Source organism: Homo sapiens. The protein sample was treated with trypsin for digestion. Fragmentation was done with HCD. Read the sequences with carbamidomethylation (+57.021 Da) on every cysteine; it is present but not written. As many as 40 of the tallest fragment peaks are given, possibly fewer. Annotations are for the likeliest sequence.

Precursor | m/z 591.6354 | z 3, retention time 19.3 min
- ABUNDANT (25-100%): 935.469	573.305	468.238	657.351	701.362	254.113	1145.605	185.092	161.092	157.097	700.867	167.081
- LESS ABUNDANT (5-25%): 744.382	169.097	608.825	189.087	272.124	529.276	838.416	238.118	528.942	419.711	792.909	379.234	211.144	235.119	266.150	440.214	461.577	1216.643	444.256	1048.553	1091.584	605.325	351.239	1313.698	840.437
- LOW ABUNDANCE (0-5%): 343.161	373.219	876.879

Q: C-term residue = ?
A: Arginine (R)

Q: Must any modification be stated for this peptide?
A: No modifications to list.

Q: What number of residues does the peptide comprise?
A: The peptide is 17 residues long.

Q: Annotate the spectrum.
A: 373.219 = y3 +TPR | 444.256 = y4 +A | 701.362 = y6 +QE | 419.711 = y7^2 +H | 468.238 = y8^2 +P | 1048.553 = y9 +L | 1145.605 = y10 +P | 1216.643 = y11 +A | 608.825 = y11^2 | 1313.698 = y12 +P | 657.351 = y12^2 | 700.867 = y13^2 +S | 744.382 = y14^2 +S | 792.909 = y15^2 +P | 528.942 = y15^3 | 189.087 = b2 +TS | 161.092 = a2 | 157.097 = internal-SP-CO | 167.081 = internal-SP-H2O | 169.097 = internal-PA | 185.092 = internal-SP | 211.144 = internal-PL | 235.119 = internal-PH | 254.113 = internal-SPS-H2O | 266.150 = internal-PAP | 272.124 = internal-SPS | 343.161 = internal-SSPA | 379.234 = internal-PAPL | 440.214 = internal-PSSPA | 529.276 = y15^3 iso1

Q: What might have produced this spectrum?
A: TSPSSPAPLPHQEATPR
Match probability: 99%